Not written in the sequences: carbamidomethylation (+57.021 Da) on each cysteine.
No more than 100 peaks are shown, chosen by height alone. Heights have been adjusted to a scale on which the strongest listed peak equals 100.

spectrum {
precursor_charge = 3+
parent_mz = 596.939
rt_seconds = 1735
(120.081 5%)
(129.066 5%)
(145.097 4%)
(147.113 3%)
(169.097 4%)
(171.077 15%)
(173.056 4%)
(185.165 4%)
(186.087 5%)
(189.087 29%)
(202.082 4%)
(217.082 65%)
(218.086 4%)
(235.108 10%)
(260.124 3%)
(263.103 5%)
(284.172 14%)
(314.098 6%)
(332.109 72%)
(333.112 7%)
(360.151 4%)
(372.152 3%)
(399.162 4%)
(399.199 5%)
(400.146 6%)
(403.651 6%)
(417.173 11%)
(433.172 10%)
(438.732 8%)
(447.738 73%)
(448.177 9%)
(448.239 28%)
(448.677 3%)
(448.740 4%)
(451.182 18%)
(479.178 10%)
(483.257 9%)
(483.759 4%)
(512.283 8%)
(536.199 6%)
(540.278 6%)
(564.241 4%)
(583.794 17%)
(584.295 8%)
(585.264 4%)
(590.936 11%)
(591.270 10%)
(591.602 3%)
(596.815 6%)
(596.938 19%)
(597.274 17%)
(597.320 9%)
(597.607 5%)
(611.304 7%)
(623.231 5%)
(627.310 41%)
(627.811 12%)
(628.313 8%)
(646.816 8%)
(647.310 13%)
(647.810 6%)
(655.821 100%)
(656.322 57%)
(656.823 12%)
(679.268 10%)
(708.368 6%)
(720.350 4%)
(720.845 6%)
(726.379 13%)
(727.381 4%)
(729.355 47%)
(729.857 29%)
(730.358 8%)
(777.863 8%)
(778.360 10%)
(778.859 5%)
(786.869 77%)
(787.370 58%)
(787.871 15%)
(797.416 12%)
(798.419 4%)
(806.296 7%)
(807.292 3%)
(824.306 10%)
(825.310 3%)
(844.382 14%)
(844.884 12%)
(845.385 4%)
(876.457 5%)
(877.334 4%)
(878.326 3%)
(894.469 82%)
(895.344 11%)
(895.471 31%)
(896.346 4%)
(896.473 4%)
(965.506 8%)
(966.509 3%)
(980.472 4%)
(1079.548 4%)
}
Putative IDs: {"TDDFGSSNAPAVDLDHK": "firm"}
Mods: none | Elemental formula: C75H113N21O30 | Theoretical neutral mass: 1787.7962 Da | Bonds covered: 16 of 16 | Precursor neutral mass: 1787.795 Da
Peak identities:
mz,ion
120.081,imm F
147.113,y1
169.097,int(AP)
186.087,int(NA)
189.087,a2
202.082,int(SN)
217.082,b2
218.086,b2 13C
235.108,int(DF-28)
263.103,int(DF)
284.172,y2
314.098,b3-18
332.109,b3
333.112,b3 13C
360.151,int(SSNA)
399.199,y3
438.732,y8-18^2
447.738,y8^2
448.239,y8^2 13C
448.740,y8^2 13C2
451.182,a4
479.178,b4
483.257,y9^2
483.759,y9^2 13C
512.283,y4
536.199,b5
540.278,y10^2
583.794,y11^2
584.295,y11^2 13C
590.936,prec-18^3
591.270,prec-18^3 13C
591.602,prec-18^3 13C2
596.938,prec^3
597.274,prec^3 13C
597.607,prec^3 13C2
611.304,int(PAVDLD)
623.231,b6
627.310,y5
628.313,y5 13C
646.816,y13-18^2
647.310,y13-17^2
647.810,y13-17^2 13C
655.821,y13^2
656.322,y13^2 13C
656.823,y13^2 13C2
708.368,y6-18
720.350,y14-18^2
720.845,y14-17^2
726.379,y6
727.381,y6 13C
729.355,y14^2
729.857,y14^2 13C
730.358,y14^2 13C2
777.863,y15-18^2
778.360,y15-17^2
778.859,y15-17^2 13C
786.869,y15^2
787.370,y15^2 13C
787.871,y15^2 13C2
797.416,y7
798.419,y7 13C
806.296,b8-18
807.292,b8-18 13C
824.306,b8
825.310,b8 13C
844.382,y16^2
844.884,y16^2 13C
845.385,y16^2 13C2
876.457,y8-18
877.334,b9-18
894.469,y8
895.344,b9
895.471,y8 13C
896.346,b9 13C
896.473,y8 13C2
965.506,y9
966.509,y9 13C
1079.548,y10

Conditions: Experimental condition: run type: standard. Spectra were acquired by HCD fragmentation. Origin: chemical peptide synthesis.